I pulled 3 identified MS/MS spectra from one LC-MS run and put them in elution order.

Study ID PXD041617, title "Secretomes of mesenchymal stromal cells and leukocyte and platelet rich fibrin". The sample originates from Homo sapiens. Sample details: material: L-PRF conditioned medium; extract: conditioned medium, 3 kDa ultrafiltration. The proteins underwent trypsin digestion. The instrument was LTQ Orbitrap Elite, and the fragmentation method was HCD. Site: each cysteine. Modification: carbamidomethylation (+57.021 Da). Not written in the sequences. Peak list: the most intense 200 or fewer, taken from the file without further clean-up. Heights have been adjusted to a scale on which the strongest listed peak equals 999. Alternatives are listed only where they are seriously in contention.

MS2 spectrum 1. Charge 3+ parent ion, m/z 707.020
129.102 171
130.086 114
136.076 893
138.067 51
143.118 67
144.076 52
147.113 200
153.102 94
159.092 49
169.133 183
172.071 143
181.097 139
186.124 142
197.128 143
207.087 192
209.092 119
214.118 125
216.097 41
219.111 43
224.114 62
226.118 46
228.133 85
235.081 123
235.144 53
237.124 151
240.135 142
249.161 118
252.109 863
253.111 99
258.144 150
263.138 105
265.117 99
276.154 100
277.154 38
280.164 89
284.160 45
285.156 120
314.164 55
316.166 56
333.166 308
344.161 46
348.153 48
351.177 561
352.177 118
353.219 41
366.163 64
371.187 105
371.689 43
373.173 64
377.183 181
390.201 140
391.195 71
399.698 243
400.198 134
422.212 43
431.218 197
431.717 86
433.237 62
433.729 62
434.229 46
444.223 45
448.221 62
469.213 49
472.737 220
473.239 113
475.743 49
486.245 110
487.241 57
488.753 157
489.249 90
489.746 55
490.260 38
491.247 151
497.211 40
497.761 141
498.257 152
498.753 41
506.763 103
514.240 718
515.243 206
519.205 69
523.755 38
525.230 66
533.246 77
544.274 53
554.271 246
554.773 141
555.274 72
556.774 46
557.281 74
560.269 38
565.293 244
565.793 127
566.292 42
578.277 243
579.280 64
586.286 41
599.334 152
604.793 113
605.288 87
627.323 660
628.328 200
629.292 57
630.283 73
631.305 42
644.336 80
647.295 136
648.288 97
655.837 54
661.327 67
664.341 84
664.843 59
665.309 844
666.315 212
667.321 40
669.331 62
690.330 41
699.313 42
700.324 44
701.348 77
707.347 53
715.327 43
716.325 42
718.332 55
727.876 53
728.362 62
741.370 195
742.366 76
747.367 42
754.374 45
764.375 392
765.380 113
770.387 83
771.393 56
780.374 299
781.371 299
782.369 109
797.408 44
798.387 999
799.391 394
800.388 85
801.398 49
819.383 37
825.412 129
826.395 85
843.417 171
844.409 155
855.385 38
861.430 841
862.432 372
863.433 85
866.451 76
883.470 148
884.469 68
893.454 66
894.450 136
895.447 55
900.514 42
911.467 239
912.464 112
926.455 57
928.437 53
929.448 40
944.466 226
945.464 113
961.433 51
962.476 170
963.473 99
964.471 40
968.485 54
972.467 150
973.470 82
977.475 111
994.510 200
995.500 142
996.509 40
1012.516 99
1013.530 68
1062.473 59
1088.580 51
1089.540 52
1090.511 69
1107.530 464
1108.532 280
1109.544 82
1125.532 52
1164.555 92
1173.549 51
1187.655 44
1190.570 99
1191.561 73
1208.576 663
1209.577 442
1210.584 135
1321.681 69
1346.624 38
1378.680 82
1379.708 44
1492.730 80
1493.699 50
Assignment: HNVYINGITYT[Dehydrated]PVSSTNEK
P(correct): 0.90
PTMs: dehydration on T11; Formula: C94H143N25O31; Explained intensity: 77%; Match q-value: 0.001; Precursor neutral mass: 2118.038 Da
Explained peaks:
m/z 129.102: y1-H2O
m/z 130.086: y1-NH3
m/z 136.076: imm Y
m/z 144.076: int. NG-CO
m/z 147.113: y1
m/z 153.102: int. T[Dehydrated]P-CO
m/z 169.133: int. PV-CO
m/z 172.071: int. NG
m/z 181.097: int. T[Dehydrated]P
m/z 186.124: int. NV-CO
m/z 197.128: int. PV
m/z 214.118: int. NV
m/z 216.097: int. TN
m/z 224.114: a2
m/z 228.133: int. IN
m/z 235.081: b2-NH3
m/z 235.144: int. VY-CO
m/z 237.124: y4-H2O(2+)
m/z 249.161: int. YI-CO
m/z 252.109: b2
m/z 253.111: b2 M+1
m/z 258.144: y2-H2O
m/z 263.138: int. VY
m/z 265.117: int. TY
m/z 276.154: y2
m/z 277.154: int. YI
m/z 280.164: int. T[Dehydrated]PV
m/z 284.160: int. PVS
m/z 285.156: int. ING
m/z 314.164: b5(2+)
m/z 333.166: b3-H2O
m/z 344.161: int. YT[Dehydrated]P
m/z 348.153: int. TYT[Dehydrated]
m/z 351.177: b3
m/z 352.177: b3 M+1
m/z 371.187: b6(2+)
m/z 371.689: b6(2+) M+1
m/z 373.173: y3-NH3
m/z 377.183: int. NVY
m/z 390.201: y3
m/z 391.195: int. YIN
m/z 399.698: b7(2+)
m/z 400.198: b7(2+) M+1
m/z 422.212: y8-H2O(2+)
m/z 431.218: y8(2+)
m/z 431.717: y8(2+) M+1
m/z 448.221: int. YING
m/z 472.737: y9(2+)
m/z 473.239: y9(2+) M+1
m/z 486.245: a4
m/z 491.247: y4
m/z 497.211: b4-NH3
m/z 497.761: b9-H2O(2+)
m/z 506.763: b9(2+)
m/z 514.240: b4
m/z 515.243: b4 M+1
m/z 554.271: y10(2+)
m/z 554.773: y10(2+) M+1
m/z 555.274: y10(2+) M+2
m/z 560.269: y5-H2O
m/z 578.277: y5
m/z 579.280: y5 M+1
m/z 586.286: int. PVSSTN
m/z 604.793: y11(2+)
m/z 627.323: b5
m/z 628.328: b5 M+1
m/z 647.295: y6-H2O
m/z 648.288: y6-NH3
m/z 665.309: y6
m/z 666.315: y6 M+1
m/z 667.321: y6 M+2
m/z 669.331: b12-H2O(2+)
m/z 701.348: precursor-NH3(3+)
m/z 727.876: b13(2+)
m/z 741.370: b6
m/z 764.375: y7
m/z 765.380: y7 M+1
m/z 780.374: b7-H2O
m/z 781.371: b7-H2O M+1
m/z 782.369: b7-H2O M+2
m/z 798.387: b7
m/z 799.391: b7 M+1
m/z 800.388: b7 M+2
m/z 801.398: b7 M+3
m/z 843.417: y8-H2O
m/z 844.409: y8-NH3
m/z 861.430: y8
m/z 862.432: y8 M+1
m/z 863.433: y8 M+2
m/z 893.454: b8-H2O
m/z 894.450: b8-NH3
m/z 895.447: b8-NH3 M+1
m/z 911.467: b8
m/z 912.464: b8 M+1
m/z 926.455: y9-H2O
m/z 944.466: y9
m/z 945.464: y9 M+1
m/z 994.510: b9-H2O
m/z 995.500: b9-NH3
m/z 996.509: b9-NH3 M+1
m/z 1012.516: b9
m/z 1090.511: y10-NH3
m/z 1107.530: y10
m/z 1108.532: y10 M+1
m/z 1109.544: y10 M+2
m/z 1190.570: y11-H2O
m/z 1208.576: y11
m/z 1209.577: y11 M+1
m/z 1210.584: y11 M+2
m/z 1378.680: y13
m/z 1492.730: y14

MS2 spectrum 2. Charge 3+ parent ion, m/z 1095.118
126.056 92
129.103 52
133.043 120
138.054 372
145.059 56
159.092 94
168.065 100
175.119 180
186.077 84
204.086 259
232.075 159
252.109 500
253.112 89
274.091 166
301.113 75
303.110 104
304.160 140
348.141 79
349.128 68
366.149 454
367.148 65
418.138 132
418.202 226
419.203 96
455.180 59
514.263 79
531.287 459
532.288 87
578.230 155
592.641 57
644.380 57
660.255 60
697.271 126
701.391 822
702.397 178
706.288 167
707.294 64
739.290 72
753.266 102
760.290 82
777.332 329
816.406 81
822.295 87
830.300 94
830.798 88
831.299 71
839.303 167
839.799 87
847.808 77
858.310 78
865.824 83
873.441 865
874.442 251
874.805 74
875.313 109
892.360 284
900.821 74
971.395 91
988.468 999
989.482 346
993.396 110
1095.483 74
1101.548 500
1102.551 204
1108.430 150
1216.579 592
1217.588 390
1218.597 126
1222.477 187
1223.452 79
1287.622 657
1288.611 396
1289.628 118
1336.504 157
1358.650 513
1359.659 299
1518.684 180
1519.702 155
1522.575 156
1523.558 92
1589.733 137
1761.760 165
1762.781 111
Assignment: NHNPDQADTDNNGEGDACAADIDGDGILNER
P(correct): 0.99
PTMs: only the fixed ones; Formula: C127H195N43O58S; Explained intensity: 78%; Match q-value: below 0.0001; Precursor neutral mass: 3282.332 Da; Cleavage: one end was not made by the enzyme
Explained peaks:
m/z 133.043: imm C(cam)
m/z 175.119: y1
m/z 232.075: int. AC
m/z 252.109: b2
m/z 253.112: b2 M+1
m/z 301.113: int. NGE
m/z 303.110: int. ACA
m/z 304.160: y2
m/z 348.141: b3-H2O
m/z 349.128: b3-NH3
m/z 366.149: b3
m/z 418.138: int. DACA
m/z 418.202: y3
m/z 419.203: y3 M+1
m/z 514.263: y4-NH3
m/z 531.287: y4
m/z 532.288: y4 M+1
m/z 578.230: b5
m/z 644.380: y5
m/z 660.255: b12-NH3(2+)
m/z 697.271: b13(2+)
m/z 701.391: y6
m/z 702.397: y6 M+1
m/z 706.288: b6
m/z 707.294: b6 M+1
m/z 753.266: b14-NH3(2+)
m/z 760.290: b7-NH3
m/z 777.332: b7
m/z 816.406: y7
m/z 839.303: b16-NH3(2+)
m/z 839.799: b16-NH3(2+) M+1
m/z 847.808: b16(2+)
m/z 873.441: y8
m/z 874.442: y8 M+1
m/z 875.313: b8-NH3
m/z 892.360: b8
m/z 988.468: y9
m/z 993.396: b9
m/z 1101.548: y10
m/z 1102.551: y10 M+1
m/z 1108.430: b10
m/z 1216.579: y11
m/z 1217.588: y11 M+1
m/z 1218.597: y11 M+2
m/z 1222.477: b11
m/z 1287.622: y12
m/z 1336.504: b12
m/z 1358.650: y13
m/z 1359.659: y13 M+1
m/z 1518.684: y14
m/z 1522.575: b14
m/z 1589.733: y15
m/z 1761.760: y17

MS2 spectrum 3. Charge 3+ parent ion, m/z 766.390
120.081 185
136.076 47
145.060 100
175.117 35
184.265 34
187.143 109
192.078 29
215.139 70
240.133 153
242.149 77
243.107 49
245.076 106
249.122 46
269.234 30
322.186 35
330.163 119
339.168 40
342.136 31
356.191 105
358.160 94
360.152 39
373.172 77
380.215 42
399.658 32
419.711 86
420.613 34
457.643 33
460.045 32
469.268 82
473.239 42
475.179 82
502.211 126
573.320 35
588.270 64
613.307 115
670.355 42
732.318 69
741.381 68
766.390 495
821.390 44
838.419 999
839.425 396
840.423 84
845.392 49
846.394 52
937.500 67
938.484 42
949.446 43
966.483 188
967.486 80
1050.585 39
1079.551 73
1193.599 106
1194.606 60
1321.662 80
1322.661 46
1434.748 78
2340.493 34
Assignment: [Carbamyl]-TLDEFTIIQNLQPQYQFR
P(correct): 0.90
PTMs: carbamylation on the N-terminus; Formula: C104H157N27O32; Explained intensity: 81%; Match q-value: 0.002; Precursor neutral mass: 2296.148 Da
Explained peaks:
m/z 120.081: imm F
m/z 136.076: imm Y
m/z 145.060: b1
m/z 175.117: y1
m/z 187.143: int. TI-CO
m/z 215.139: int. TI
m/z 240.133: b2-H2O
m/z 242.149: int. IQ
m/z 243.107: int. QN
m/z 245.076: int. DE
m/z 249.122: int. FT
m/z 322.186: y2
m/z 356.191: int. IQN
m/z 358.160: int. LDE
m/z 373.172: b3
m/z 419.711: y6(2+)
m/z 502.211: b4
m/z 613.307: y4
m/z 732.318: b6-H2O
m/z 766.390: precursor(3+)
m/z 821.390: y6-NH3
m/z 838.419: y6
m/z 839.425: y6 M+1
m/z 840.423: y6 M+2
m/z 845.392: b7-H2O
m/z 846.394: b7-H2O M+1
m/z 949.446: y7-NH3
m/z 966.483: y7
m/z 967.486: y7 M+1
m/z 1079.551: y8
m/z 1193.599: y9
m/z 1194.606: y9 M+1
m/z 1321.662: y10
m/z 1322.661: y10 M+1
m/z 1434.748: y11